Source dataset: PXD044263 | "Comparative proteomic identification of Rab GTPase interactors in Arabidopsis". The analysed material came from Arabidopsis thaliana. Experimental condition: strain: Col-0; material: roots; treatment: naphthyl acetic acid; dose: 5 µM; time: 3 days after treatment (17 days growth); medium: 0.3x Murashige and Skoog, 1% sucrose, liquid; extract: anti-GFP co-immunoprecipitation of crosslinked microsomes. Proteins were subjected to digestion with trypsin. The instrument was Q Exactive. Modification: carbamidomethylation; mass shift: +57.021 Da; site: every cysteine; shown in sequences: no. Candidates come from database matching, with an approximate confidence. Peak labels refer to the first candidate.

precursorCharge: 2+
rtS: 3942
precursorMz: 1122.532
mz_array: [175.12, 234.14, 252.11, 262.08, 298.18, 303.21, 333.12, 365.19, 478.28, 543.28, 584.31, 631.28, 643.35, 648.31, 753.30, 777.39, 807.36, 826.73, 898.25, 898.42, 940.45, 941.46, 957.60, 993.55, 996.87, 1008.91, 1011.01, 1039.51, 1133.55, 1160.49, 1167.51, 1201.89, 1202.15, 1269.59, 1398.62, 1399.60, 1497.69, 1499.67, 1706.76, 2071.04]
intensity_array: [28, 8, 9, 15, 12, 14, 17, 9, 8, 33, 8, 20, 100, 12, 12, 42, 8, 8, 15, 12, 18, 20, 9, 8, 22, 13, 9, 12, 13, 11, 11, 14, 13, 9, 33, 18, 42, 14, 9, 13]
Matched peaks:
234.14,y2 +SK
365.19,y3 +M
478.28,y4 +L
777.39,y7 +GNQ
940.45,y8 +Y
1039.51,y9 +V
1269.59,y11 +DD
1398.62,y12 +E
1497.69,y13 +V
648.31,b6
298.18,b3-H2O
631.28,b6-NH3
333.12,int M[Oxidation]NA
941.46,y8+i
Peptide: TTLM[Oxidation]NAVVEDDVYGNQLMSK
How sure: 0.99
Close rivals: none in contention
Mods: oxidation on M4
Calculated mass: 2243.0450 Da
Bonds covered: 10 of 19
Neutral mass: 2243.049 Da
Stretches of unproven order: T1-A6, G14-Q16, S19-K20